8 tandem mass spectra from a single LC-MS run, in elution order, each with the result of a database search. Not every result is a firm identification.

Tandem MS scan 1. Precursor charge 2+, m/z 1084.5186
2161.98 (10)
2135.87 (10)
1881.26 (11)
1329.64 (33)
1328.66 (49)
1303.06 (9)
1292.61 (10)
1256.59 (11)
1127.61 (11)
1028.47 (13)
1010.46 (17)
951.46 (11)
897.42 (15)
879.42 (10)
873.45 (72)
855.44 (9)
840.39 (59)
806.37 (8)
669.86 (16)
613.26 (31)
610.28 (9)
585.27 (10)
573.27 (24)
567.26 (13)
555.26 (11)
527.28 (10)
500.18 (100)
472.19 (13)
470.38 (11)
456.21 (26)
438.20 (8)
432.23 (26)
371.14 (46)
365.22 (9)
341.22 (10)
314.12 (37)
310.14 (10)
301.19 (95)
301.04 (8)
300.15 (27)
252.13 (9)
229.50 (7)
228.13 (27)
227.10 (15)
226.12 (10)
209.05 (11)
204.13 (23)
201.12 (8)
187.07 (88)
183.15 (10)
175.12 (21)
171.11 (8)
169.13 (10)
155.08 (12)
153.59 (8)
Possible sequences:
1. C[Pyro-carbamidomethyl]GLGEINLPETQPGSSIMPGK (40%)
Marked peaks:
| m/z | ion |
|---|---|
| 155.08 | internal-PG |
| 171.11 | internal-GL |
| 187.07 | internal-GE |
| 201.12 | internal-SI |
| 204.13 | y(2) |
| 226.12 | internal-QP |
| 227.10 | internal-PE |
| 228.13 | internal-IN |
| 300.15 | internal-LGE |
| 301.19 | y(3) |
| 314.12 | b(3) |
| 341.22 | internal-INL |
| 371.14 | b(4) |
| 432.23 | y(4) |
| 456.21 | internal-PETQ |
| 472.19 | a(5) |
| 500.18 | b(5) |
| 573.27 | internal-PGSSIM |
| 585.27 | a(6) |
| 610.28 | internal-PETQPG |
| 613.26 | b(6) |
| 840.39 | b(8) |
| 855.44 | y(9)-18 |
| 873.45 | y(9) |
| 1328.66 | y(13) |

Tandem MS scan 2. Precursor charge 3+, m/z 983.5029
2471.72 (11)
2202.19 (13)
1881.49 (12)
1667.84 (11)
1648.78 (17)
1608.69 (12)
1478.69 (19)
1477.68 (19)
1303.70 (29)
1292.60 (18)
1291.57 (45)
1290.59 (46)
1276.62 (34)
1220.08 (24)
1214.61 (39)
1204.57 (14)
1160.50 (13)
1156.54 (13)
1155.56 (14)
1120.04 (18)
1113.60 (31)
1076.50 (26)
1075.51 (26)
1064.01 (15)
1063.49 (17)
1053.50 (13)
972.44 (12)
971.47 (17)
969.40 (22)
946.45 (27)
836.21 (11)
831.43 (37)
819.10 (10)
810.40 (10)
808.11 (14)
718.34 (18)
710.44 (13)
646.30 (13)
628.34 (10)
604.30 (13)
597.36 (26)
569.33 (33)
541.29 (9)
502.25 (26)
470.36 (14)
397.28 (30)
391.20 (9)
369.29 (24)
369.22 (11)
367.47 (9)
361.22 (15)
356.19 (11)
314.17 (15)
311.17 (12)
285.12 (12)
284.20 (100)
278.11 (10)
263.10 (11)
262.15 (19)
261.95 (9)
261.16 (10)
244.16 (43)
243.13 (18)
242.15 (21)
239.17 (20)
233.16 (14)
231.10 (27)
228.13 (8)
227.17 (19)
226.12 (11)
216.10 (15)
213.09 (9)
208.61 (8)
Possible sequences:
1. IGLILEAIAEKEGLSVSQEDLNNEVSR, carrying a sodium ion in place of a proton (+21.982 Da) at an undetermined site (90%)
Marked peaks:
| m/z | ion |
|---|---|
| 262.15 | y(2) |
| 284.20 | b(3) |
| 314.17 | internal-LEA |
| 361.22 | y(3) |
| 369.29 | a(4) |
| 397.28 | b(4) |
| 604.30 | y(5) |
| 710.44 | b(7) |
| 718.34 | y(6) |
| 831.43 | y(7) |
| 946.45 | y(8) |
| 1063.49 | y(19)(2+) |
| 1075.51 | y(9) |
| 1076.50 | y(9) isotope |
| 1120.04 | y(20)(2+) |
| 1155.56 | y(21)(2+) |
| 1220.08 | y(22)(2+) |
| 1276.62 | y(23)(2+) |
| 1290.59 | y(11) |

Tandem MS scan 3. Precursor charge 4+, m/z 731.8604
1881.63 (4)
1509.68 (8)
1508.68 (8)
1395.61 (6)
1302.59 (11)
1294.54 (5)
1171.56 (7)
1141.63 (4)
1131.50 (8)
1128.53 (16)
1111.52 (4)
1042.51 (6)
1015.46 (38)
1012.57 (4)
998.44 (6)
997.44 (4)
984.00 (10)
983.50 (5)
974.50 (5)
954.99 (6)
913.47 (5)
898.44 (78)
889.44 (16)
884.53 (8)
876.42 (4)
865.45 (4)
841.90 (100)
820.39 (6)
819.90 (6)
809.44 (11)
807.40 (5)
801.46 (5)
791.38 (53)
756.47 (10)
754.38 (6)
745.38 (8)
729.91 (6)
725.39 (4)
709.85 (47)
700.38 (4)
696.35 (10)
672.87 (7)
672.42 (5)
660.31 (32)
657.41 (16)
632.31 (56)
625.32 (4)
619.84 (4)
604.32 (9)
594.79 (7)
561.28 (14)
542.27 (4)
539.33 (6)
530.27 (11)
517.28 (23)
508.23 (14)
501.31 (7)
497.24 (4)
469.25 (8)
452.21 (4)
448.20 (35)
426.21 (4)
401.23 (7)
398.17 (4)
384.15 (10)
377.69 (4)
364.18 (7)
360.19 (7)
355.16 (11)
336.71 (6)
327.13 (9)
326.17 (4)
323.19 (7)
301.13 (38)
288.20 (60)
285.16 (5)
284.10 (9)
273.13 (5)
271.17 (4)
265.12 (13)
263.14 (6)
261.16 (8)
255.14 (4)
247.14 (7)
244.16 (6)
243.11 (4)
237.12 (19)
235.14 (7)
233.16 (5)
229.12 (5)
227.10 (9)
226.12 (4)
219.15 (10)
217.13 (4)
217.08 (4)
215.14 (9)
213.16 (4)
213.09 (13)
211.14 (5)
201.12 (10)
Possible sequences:
1. YHFLAPDNGLLTYVMEEEERVEIR picked at isotope +1 (99%)
Marked peaks:
| m/z | ion |
|---|---|
| 201.12 | internal-VE-28 |
| 213.09 | internal-PD |
| 215.14 | internal-LT |
| 229.12 | internal-VE |
| 233.16 | internal-FL-28 |
| 235.14 | internal-YV-28 |
| 237.12 | internal-TY-28 |
| 261.16 | internal-FL |
| 263.14 | internal-YV |
| 265.12 | internal-TY |
| 271.17 | y(2)-17 |
| 273.13 | a(2) |
| 285.16 | internal-NGL |
| 288.20 | y(2) |
| 301.13 | b(2) |
| 327.13 | internal-PDN |
| 336.71 | y(5)(2+) |
| 364.18 | internal-TYV |
| 384.15 | internal-PDNG |
| 401.23 | y(6)(2+) |
| 448.20 | b(3) |
| 469.25 | internal-HFLA |
| 508.23 | b(9)(2+) |
| 530.27 | y(8)(2+) |
| 561.28 | b(4) |
| 594.79 | y(9)(2+) |
| 604.32 | a(5) |
| 632.31 | b(5) |
| 660.31 | y(10)(2+) |
| 672.42 | y(5) |
| 709.85 | y(11)(2+) |
| 791.38 | y(12)(2+) |
| 801.46 | y(6) |
| 841.90 | y(13)(2+) |
| 889.44 | y(14)-18(2+) |
| 898.44 | y(14)(2+) |
| 913.47 | y(7)-17 |
| 954.99 | y(15)(2+) |
| 974.50 | y(16)-18(2+) |
| 983.50 | y(16)(2+) |
| 984.00 | y(16)(2+) isotope |
| 997.44 | b(9)-18 |
| 998.44 | b(9)-18 isotope |
| 1015.46 | b(9) |
| 1042.51 | y(8)-17 |
| 1111.52 | b(10)-17 |
| 1128.53 | b(10) |
| 1171.56 | y(9)-17 |
| 1302.59 | y(10)-17 |

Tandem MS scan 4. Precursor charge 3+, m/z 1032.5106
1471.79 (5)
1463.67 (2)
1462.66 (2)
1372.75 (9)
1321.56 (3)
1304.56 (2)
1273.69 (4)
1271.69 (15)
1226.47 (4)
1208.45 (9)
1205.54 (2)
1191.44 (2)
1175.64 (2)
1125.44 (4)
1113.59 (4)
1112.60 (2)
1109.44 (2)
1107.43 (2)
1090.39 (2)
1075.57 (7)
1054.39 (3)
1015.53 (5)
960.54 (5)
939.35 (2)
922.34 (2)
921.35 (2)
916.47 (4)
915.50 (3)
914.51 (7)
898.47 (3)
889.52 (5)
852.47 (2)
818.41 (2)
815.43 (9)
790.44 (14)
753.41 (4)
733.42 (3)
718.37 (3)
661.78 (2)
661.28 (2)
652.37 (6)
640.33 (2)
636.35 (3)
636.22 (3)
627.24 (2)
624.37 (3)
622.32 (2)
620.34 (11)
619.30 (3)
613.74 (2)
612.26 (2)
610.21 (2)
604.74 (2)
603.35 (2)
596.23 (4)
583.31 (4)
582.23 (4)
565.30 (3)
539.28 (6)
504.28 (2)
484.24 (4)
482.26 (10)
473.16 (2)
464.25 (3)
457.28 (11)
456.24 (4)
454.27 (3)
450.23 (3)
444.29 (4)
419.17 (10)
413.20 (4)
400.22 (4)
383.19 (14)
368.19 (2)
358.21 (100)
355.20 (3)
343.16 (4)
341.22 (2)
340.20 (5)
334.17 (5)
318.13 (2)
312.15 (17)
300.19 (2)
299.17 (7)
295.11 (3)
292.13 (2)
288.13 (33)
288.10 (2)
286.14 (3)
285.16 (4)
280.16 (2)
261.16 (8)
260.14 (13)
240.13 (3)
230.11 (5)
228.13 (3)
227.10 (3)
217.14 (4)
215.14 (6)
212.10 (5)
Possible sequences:
1. TWMYQDNDATLGQVVTPVDAVGIYVPGGK picked at isotope +1 (98%)
Marked peaks:
| m/z | ion |
|---|---|
| 212.10 | internal-PGG |
| 215.14 | internal-TL |
| 228.13 | internal-QV |
| 260.14 | a(2) |
| 261.16 | y(3) |
| 285.16 | internal-GQV |
| 286.14 | internal-VDA |
| 288.13 | b(2) |
| 292.13 | internal-YQ |
| 295.11 | internal-MY |
| 299.17 | internal-LGQ |
| 300.19 | internal-VVT |
| 312.15 | internal-PVD |
| 318.13 | internal-WM |
| 334.17 | internal-GIY |
| 340.20 | y(4)-18 |
| 341.22 | internal-AVGI |
| 343.16 | internal-DAVG |
| 358.21 | y(4) |
| 383.19 | internal-PVDA |
| 400.22 | internal-TLGQ |
| 413.20 | internal-TPVD |
| 419.17 | b(3) |
| 457.28 | y(5) |
| 473.16 | internal-QDND |
| 482.26 | internal-PVDAV |
| 539.28 | internal-PVDAVG |
| 582.23 | b(4) |
| 620.34 | y(6) |
| 636.35 | y(13)(2+) |
| 733.42 | y(7) |
| 790.44 | y(8) |
| 889.52 | y(9) |
| 921.35 | b(7)-18 |
| 922.34 | b(7)-17 |
| 960.54 | y(10) |
| 1054.39 | b(8) |
| 1075.57 | y(11) |
| 1107.43 | b(9)-18 |
| 1125.44 | b(9) |
| 1208.45 | b(10)-18 |
| 1226.47 | b(10) |
| 1271.69 | y(13) |
| 1321.56 | b(11)-18 |
| 1372.75 | y(14) |
| 1471.79 | y(15) |

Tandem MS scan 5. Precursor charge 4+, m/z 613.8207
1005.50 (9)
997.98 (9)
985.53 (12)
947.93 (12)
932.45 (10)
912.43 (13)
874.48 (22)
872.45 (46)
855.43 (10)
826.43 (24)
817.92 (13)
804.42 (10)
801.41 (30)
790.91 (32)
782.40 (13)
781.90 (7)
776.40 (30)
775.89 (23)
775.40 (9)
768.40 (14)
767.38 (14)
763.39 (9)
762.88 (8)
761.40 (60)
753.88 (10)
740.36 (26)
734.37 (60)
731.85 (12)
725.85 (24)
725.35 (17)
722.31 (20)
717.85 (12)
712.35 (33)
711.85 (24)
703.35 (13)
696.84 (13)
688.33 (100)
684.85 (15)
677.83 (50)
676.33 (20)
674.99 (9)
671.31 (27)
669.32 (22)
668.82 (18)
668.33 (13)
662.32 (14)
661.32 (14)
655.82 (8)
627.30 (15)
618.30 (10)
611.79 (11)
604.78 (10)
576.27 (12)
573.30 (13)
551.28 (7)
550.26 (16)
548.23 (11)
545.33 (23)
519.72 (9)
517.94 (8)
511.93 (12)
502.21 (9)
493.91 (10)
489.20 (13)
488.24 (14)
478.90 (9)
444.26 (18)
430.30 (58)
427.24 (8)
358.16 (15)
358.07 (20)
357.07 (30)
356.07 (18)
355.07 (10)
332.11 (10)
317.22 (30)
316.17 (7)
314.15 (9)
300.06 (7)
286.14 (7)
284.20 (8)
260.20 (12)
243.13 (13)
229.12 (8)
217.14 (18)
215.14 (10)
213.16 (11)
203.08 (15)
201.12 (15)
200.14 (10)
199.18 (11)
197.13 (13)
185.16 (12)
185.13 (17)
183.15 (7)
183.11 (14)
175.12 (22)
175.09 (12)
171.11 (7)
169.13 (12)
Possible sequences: not identified

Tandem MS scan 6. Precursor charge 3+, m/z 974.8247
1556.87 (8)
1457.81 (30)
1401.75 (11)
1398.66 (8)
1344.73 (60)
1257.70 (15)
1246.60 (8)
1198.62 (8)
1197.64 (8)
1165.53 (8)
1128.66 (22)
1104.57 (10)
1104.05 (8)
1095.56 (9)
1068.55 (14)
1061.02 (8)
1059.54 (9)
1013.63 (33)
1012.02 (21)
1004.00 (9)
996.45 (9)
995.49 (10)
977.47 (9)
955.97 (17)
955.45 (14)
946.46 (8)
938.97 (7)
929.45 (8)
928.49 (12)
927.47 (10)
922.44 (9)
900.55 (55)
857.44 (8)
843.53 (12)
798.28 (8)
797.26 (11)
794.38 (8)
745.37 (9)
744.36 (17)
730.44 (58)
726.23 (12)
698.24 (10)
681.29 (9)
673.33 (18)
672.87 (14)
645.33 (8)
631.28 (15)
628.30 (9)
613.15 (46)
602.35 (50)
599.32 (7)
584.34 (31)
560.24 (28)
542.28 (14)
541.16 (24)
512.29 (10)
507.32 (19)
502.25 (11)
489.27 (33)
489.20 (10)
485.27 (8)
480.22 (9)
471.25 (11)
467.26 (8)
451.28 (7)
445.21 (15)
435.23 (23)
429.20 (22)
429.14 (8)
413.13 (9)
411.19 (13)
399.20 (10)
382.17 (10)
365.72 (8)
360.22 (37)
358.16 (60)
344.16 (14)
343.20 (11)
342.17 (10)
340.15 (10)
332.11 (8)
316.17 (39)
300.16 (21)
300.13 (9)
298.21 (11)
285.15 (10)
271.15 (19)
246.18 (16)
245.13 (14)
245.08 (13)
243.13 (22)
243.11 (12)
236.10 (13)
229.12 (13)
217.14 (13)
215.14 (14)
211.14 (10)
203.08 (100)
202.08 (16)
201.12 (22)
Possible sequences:
1. AMLEDIAILTGGQVISEDLGIKLENVK with an iron(III) ion in place of three protons (+52.911 Da) (unlocalised) (90%)
Marked peaks:
| m/z | ion |
|---|---|
| 201.12 | internal-IS |
| 203.08 | b(2) |
| 215.14 | internal-LT |
| 217.14 | internal-ML-28 |
| 229.12 | internal-DL |
| 243.11 | internal-GGQ |
| 243.13 | internal-LE |
| 245.08 | internal-ED |
| 245.13 | internal-ML |
| 246.18 | y(2) |
| 285.15 | internal-GQV |
| 298.21 | internal-IAI |
| 316.17 | b(3) |
| 332.11 | internal-SED |
| 342.17 | internal-GGQV |
| 343.20 | y(3)-17 |
| 344.16 | internal-TGGQ |
| 358.16 | internal-EDL |
| 360.22 | y(3) |
| 365.72 | y(6)(2+) |
| 445.21 | b(4) |
| 471.25 | y(4)-18 |
| 485.27 | internal-KLEN |
| 489.27 | y(4) |
| 507.32 | y(9)(2+) |
| 584.34 | y(5)-18 |
| 602.35 | y(5) |
| 613.15 | b(5) |
| 672.87 | y(12)(2+) |
| 698.24 | a(6) |
| 726.23 | b(6) |
| 730.44 | y(6) |
| 797.26 | b(7) |
| 843.53 | y(7) |
| 900.55 | y(8) |
| 1013.63 | y(9) |
| 1128.66 | y(10) |
| 1257.70 | y(11) |
| 1344.73 | y(12) |
| 1457.81 | y(13) |
| 1556.87 | y(14) |

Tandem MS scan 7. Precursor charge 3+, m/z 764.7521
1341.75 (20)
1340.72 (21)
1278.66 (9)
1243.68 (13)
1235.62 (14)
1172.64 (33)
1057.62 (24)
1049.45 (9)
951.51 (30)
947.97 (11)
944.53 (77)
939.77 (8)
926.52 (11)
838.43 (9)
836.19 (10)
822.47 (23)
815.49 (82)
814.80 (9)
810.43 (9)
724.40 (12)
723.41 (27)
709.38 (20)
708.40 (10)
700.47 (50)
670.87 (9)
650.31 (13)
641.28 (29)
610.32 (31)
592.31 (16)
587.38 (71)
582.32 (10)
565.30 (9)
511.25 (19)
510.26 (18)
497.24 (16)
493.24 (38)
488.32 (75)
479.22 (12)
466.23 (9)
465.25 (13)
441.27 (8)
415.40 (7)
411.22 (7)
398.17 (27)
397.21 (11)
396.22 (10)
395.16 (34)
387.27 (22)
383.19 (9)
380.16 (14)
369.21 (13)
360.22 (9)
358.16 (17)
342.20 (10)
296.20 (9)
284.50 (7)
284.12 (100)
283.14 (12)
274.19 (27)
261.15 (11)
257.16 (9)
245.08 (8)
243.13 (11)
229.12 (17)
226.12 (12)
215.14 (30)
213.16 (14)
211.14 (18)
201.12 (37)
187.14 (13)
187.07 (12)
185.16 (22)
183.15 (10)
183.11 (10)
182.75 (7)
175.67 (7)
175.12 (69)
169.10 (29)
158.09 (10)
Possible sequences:
1. IGGPADVLVEPADIEDLVTLVR picked at isotope +1 (99%)
Marked peaks:
| m/z | ion |
|---|---|
| 158.09 | y(1)-17 |
| 169.10 | internal-PA |
| 175.12 | y(1) |
| 183.11 | internal-VT-18 |
| 185.16 | internal-VL-28 |
| 187.07 | internal-AD |
| 187.14 | internal-TL-28 |
| 201.12 | internal-VT |
| 213.16 | internal-VL |
| 215.14 | internal-TL |
| 226.12 | internal-GPA |
| 229.12 | internal-VE |
| 243.13 | internal-IE |
| 245.08 | internal-ED |
| 257.16 | y(2)-17 |
| 274.19 | y(2) |
| 283.14 | internal-GGPA |
| 284.12 | internal-PAD |
| 342.20 | internal-LVE |
| 383.19 | internal-PADV |
| 387.27 | y(3) |
| 396.22 | b(5) |
| 397.21 | internal-VEPA |
| 441.27 | internal-VLVE |
| 488.32 | y(4) |
| 493.24 | b(6)-18 |
| 511.25 | b(6) |
| 582.32 | a(7) |
| 587.38 | y(5) |
| 592.31 | b(7)-18 |
| 610.32 | b(7) |
| 641.28 | internal-PADIED |
| 670.87 | y(12)(2+) |
| 700.47 | y(6) |
| 723.41 | b(8) |
| 815.49 | y(7) |
| 822.47 | b(9) |
| 926.52 | y(8)-18 |
| 944.53 | y(8) |
| 951.51 | b(10) |
| 1057.62 | y(9) |
| 1172.64 | y(10) |
| 1243.68 | y(11) |
| 1340.72 | y(12) |

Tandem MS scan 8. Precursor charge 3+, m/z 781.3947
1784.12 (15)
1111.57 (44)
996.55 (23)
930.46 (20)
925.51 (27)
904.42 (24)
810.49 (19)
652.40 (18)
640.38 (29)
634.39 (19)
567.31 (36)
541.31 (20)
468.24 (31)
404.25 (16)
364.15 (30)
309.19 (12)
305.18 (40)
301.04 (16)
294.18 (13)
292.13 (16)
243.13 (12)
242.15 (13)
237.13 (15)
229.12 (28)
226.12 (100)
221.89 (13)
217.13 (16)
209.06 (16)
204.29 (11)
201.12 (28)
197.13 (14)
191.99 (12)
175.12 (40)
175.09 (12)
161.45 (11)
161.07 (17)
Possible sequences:
1. GMPQIEVTFDIDAN[Deamidated]GIVHVSAK (90%)
Marked peaks:
| m/z | ion |
|---|---|
| 161.07 | a(2) |
| 201.12 | y(2)-17 |
| 305.18 | y(3) |
| 364.15 | internal-TFD |
| 404.25 | y(4) |
| 468.24 | internal-PQIE |
| 541.31 | y(5) |
| 567.31 | internal-PQIEV |
| 640.38 | y(6) |
| 810.49 | y(8) |
| 925.51 | y(9) |
| 996.55 | y(10) |
| 1111.57 | y(11) |

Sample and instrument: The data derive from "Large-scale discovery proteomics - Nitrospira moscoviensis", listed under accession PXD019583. The sample was sourced from Nitrospira moscoviensis. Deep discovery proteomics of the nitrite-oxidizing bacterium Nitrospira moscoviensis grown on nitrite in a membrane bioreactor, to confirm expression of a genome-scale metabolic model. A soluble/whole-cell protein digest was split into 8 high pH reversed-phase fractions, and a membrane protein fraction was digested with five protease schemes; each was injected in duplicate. Sample details: run type: fraction series; strain: M-1; genome: NZ_CP011801.1; material: cells; medium: NOB mineral salts medium with nitrite; setting: membrane bioreactor, steady state; extract: soluble protein fraction, high pH reversed-phase fractionated; fraction: high pH fraction 6. Protease for the digest: trypsin. These spectra were measured on Q Exactive.